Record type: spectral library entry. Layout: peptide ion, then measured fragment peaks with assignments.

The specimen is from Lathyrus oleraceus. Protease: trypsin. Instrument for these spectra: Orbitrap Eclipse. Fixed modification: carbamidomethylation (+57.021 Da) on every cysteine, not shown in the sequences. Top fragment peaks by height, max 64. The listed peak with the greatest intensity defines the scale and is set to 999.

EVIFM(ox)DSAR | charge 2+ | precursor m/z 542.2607
84.044=190 [immonium E-18]
84.081=144
86.096=793 [immonium L/I]
101.071=44
102.055=105 [a1]
110.071=45
120.081=999 [immonium F]
120.091=50
129.102=268
130.086=95
136.075=207
143.118=48
147.077=97
147.113=148
156.102=47
173.128=54
175.071=56
175.119=167 [y1]
177.102=71
181.521=120
183.113=323
185.165=71
187.108=49
197.128=44
201.123=850 [a2]
207.113=57
211.108=160 [b2-18]
214.086=85
219.150=136
229.118=268 [b2]
233.165=150 [internal IF-28]
244.165=99
261.159=48 [internal IF]
277.119=54
324.192=85 [b3-18]
331.199=46
333.188=245 [y3]
339.665=104 [y6-64^2+]
371.664=200 [y6^2+]
396.208=49 [y7-64^2+]
420.205=55
428.204=76 [y7^2+]
448.216=370 [y4]
471.262=57 [b4-18]
531.253=278 [y5-64]
576.300=80
579.300=50
595.251=553 [y5]
651.297=63
675.367=97
678.320=709 [y6-64]
681.332=45
681.839=48
687.334=49 [b6-64]
688.333=93
708.330=128
742.318=866 [y6]
762.397=204
791.403=391 [y7-64]
826.354=60
837.375=303
855.401=374 [y7]
909.470=100
984.451=61
P(correct): 99%

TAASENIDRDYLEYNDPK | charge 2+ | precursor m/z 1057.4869
129.102=84 [y1-18]
130.086=30 [y1-17]
136.075=24 [immonium Y]
145.097=27 [a2]
147.113=84 [y1]
173.092=24 [b2]
209.129=14
226.155=136 [y2-18]
227.138=12 [y2-17]
244.166=999 [y2]
341.182=11 [y3-18]
359.193=29 [y3]
393.142=14 [internal YND]
456.211=11 [y4-17]
473.235=32 [y4]
605.286=11
619.281=14
636.299=53 [y5]
740.339=12
765.342=31 [y6]
828.391=23
936.421=18
958.456=12 [b9]
971.945=22
976.465=13
1035.982=30
1040.469=11
1042.487=17
1043.576=12
1048.989=38
1049.475=85
1069.460=40
1070.462=43
1073.488=58 [b10]
1185.496=12
1209.563=11
1236.552=23 [b11]
1237.552=31 [b11 M+1]
1312.627=14 [y10]
1313.624=25
1321.638=18 [a12]
1322.643=28 [a12 M+1]
1349.639=29 [b12]
1350.630=63
1411.613=18
1412.620=20
1450.690=13 [a13]
1451.678=31
1478.674=59 [b13]
1479.679=123
1541.692=13
1614.746=18
1628.690=12
1641.746=12 [b14]
1642.737=42
1699.731=14
1728.813=13
1756.783=45
1799.821=18
1827.785=15
1853.795=15 [b16-17]
1854.786=23 [b16-17 M+1]
1870.809=62 [b16]
1871.810=409
P(correct): 99%

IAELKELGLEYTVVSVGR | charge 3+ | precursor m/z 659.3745
110.070=67
120.080=342
129.101=176
130.085=58
136.075=484 [immonium Y]
147.112=84
157.133=150 [a2]
159.091=56
173.128=84 [internal TV-28]
175.119=89 [y1]
181.522=153
185.128=140 [b2]
199.179=73
201.122=75 [internal TV]
215.138=60 [internal EL-28]
227.175=78
232.139=64 [y2]
239.113=58
243.132=63 [internal EL]
245.074=58
247.106=77
257.092=60
314.172=116 [b3]
331.208=92 [y3]
376.150=57
418.239=489 [y4]
516.271=59
517.307=999 [y5]
535.806=61
541.333=64
548.816=57 [b10^2+]
616.376=536 [y6]
641.309=166
650.349=194
670.372=142
671.870=72 [b12-18^2+]
680.865=98 [b12^2+]
684.392=87 [b6]
717.421=590 [y7]
729.875=66
740.333=77
776.409=87
783.454=75
797.470=93 [b7]
799.459=110
819.091=210
854.492=169 [b8]
862.464=56
875.797=71
880.480=312 [y8]
912.510=65
916.469=59
944.408=101
967.577=204 [b9]
983.535=98
991.524=70 [y9-18]
1002.532=78
1009.524=160 [y9]
1079.591=132 [b10-17]
1091.477=182
1096.621=350 [b10]
1179.631=65 [y11]
1194.667=68
1342.705=61
P(correct): 99%

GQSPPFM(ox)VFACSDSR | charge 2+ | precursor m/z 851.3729
120.080=14 [immonium F]
129.101=16
157.096=33 [internal SP-28]
169.060=31 [b2-17]
175.118=13 [y1]
183.053=10
185.092=27 [internal SP]
186.087=38 [b2]
217.133=19
228.544=10
238.083=20
245.129=15 [a3]
255.107=18 [b3-18]
256.093=19 [b3-17]
262.151=160 [y2]
264.134=14
273.118=32 [b3]
342.181=19 [internal PPF]
464.208=18 [y4]
489.216=16 [internal PPFM(ox)]
491.231=11 [internal PFM(ox)V]
588.288=16 [internal PPFM(ox)V]
624.242=36 [y5]
634.790=37 [y11-64^2+]
666.790=80 [y11^2+]
683.187=14
683.317=275 [y12-64^2+]
695.277=63 [y6]
706.308=31 [y12-18^2+]
715.315=999 [y12^2+]
749.827=22 [y13-18^2+]
758.830=66 [y13^2+]
842.350=145 [y7]
891.402=14
892.395=22
941.414=89 [y8]
1000.105=12
1024.456=52 [y9-64]
1030.477=15
1088.453=48 [y9]
1104.473=32
1168.479=67
1171.532=20
1215.852=13
1235.509=39 [y10]
1268.572=118 [y11-64]
1269.560=13
1332.569=120 [y11]
1365.616=45 [y12-64]
1429.619=37 [y12]
1452.658=20 [y13-64]
P(correct): 99%